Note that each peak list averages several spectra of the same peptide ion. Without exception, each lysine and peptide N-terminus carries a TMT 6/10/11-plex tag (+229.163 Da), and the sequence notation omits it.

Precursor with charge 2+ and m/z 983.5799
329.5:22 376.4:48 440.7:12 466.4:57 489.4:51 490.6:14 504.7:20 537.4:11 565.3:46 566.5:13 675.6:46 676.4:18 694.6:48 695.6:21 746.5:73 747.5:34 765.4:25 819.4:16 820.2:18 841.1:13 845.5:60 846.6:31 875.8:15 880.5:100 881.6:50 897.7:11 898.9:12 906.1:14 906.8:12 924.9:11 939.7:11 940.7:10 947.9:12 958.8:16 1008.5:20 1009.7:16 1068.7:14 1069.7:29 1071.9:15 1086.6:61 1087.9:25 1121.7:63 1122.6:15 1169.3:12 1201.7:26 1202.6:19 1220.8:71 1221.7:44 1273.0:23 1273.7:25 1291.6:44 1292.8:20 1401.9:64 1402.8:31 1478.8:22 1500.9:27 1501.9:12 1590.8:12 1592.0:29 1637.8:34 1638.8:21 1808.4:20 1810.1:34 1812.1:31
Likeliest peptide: VHVEADQIVAWLK
P(correct): 0.99
Mods: only the fixed ones
Monoisotopic mass: 1965.1453 Da
Matched intensity: 78%
Bond coverage: 12 of 12
From protein: Protein disulfide-isomerase (PDI, P52588)
Order not fixed by the main ion series: none
Annotated peaks: 376.4 = y1 | 489.4 = y2 | 675.6 = y3 | 746.5 = y4 | 845.5 = y5 | 958.8 = y6 | 1086.6 = y7 | 1201.7 = y8 | 1273.0 = y9 | 1401.9 = y10 | 1500.9 = y11 | 1637.8 = y12 | 819.4 = y12 2+ | 329.5 = b1 | 466.4 = b2 | 565.3 = b3 | 694.6 = b4 | 765.4 = b5 | 880.5 = b6 | 1008.5 = b7 | 1121.7 = b8 | 1220.8 = b9 | 1291.6 = b10 | 1590.8 = b12 | 1069.7 = y7-NH3 | 1273.7 = b10-H2O | 537.4 = a3 | 490.6 = y2 13C | 695.6 = b4 13C | 747.5 = y4 13C | 846.6 = y5 13C | 881.6 = b6 13C | 1009.7 = b7 13C | 1122.6 = b8 13C | 1202.6 = y8 13C | 1221.7 = b9 13C | 1292.8 = b10 13C | 1402.8 = y10 13C | 1501.9 = y11 13C | 1638.8 = y12 13C

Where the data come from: The material is from Zea mays. Fragmentation used: CID. Fragment tolerance: 0.5 m/z.